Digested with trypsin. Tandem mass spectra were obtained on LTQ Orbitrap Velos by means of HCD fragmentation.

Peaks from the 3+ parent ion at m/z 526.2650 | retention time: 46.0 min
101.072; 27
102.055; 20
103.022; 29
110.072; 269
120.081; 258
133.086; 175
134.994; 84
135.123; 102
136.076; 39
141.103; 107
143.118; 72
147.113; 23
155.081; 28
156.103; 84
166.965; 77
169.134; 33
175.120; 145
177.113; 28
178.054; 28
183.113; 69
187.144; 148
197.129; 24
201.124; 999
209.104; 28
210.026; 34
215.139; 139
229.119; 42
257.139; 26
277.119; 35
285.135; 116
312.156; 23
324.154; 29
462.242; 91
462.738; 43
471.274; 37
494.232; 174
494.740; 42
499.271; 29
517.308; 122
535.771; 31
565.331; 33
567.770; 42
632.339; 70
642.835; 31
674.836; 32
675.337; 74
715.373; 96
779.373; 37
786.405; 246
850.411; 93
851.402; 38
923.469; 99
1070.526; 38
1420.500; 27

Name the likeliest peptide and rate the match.
DITLFHAM[Oxidation]DTLQR [confident, 99%]

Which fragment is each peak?
201.124 a2, 110.072 imm. H, 120.081 imm. F, 494.232 y8++, 187.144 internal-IT-CO, 175.120 y1, 215.139 internal-IT, 517.308 y4, 285.135 internal-FH, 923.469 y8-CH4SO, 715.373 y6-CH4SO, 850.411 y7, 462.242 y8-CH4SO++, 632.339 y5, 229.119 b2, 567.770 y9++, 779.373 y6, 674.836 y11++, 642.835 y11-CH4SO++, 535.771 y9-CH4SO++, 499.271 internal-TLFH, 209.104 internal-HA, 101.072 imm. Q, 257.139 internal-FH-CO, 197.129 internal-IT-H2O, 312.156 b3-H2O

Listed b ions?
b2.

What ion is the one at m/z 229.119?
Peak m/z 229.119 -> b2: the first 2 residues (DI), charge 1+.